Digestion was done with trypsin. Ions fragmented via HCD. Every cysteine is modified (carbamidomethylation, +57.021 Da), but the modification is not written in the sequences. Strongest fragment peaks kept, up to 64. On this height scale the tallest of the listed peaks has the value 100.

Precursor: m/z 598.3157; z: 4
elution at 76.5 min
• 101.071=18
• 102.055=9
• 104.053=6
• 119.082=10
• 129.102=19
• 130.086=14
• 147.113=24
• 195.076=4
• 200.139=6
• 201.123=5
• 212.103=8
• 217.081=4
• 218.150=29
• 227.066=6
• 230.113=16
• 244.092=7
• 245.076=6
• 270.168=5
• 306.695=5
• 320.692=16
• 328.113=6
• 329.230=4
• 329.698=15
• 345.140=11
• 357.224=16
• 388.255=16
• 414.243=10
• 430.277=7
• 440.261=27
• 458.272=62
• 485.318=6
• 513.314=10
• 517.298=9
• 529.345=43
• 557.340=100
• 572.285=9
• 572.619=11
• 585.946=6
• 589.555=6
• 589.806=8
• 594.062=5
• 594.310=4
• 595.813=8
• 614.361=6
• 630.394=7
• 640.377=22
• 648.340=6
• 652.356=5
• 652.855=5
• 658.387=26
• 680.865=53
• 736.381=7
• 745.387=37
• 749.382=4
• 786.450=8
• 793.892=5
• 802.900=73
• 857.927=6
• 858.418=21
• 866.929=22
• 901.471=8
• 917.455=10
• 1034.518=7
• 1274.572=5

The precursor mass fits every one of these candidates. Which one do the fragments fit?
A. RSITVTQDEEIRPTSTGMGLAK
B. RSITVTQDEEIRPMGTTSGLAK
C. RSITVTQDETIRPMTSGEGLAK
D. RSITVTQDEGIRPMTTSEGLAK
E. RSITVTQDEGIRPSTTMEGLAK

Option: E; peptide: RSITVTQDEGIRPSTTMEGLAK. How many b and y ions match? 15 for A, 15 for B, 16 for C, 19 for D and 21 for E.

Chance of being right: 0.99
Peak labels: imm. Q at 101.071, imm. E at 102.055, imm. M at 104.053, y1-H2O at 129.102, y1-NH3 at 130.086, y1 at 147.113, y2-H2O at 200.139, y2-NH3 at 201.123, internal-TQ-H2O at 212.103, internal-DE-CO at 217.081, y2 at 218.150, internal-DE-H2O at 227.066, internal-TQ at 230.113, internal-QD at 244.092, internal-DE at 245.076, b5-H2O^2 at 270.168, b6-H2O^2 at 320.692, a3 at 329.230, b6^2 at 329.698, internal-TQD at 345.140, b3 at 357.224, y4 at 388.255, a4 at 430.277, b4-H2O at 440.261, b4 at 458.272, y5 at 517.298, a5 at 529.345, b5 at 557.340, prec-NH3^4 at 594.062, prec-NH3^4 iso1 at 594.310, y11^2 at 595.813, a6 at 630.394, b6-H2O at 640.377, y6 at 648.340, y12^2 at 652.356, y12^2 iso1 at 652.855, b6 at 658.387, y13^2 at 680.865, y14-H2O^2 at 736.381, y14^2 at 745.387, y7 at 749.382, b7 at 786.450, y15-H2O^2 at 793.892, y15^2 at 802.900, y16-H2O^2 at 857.927, y16-NH3^2 at 858.418, y16^2 at 866.929, b8 at 901.471, y17^2 at 917.455, y10 at 1034.518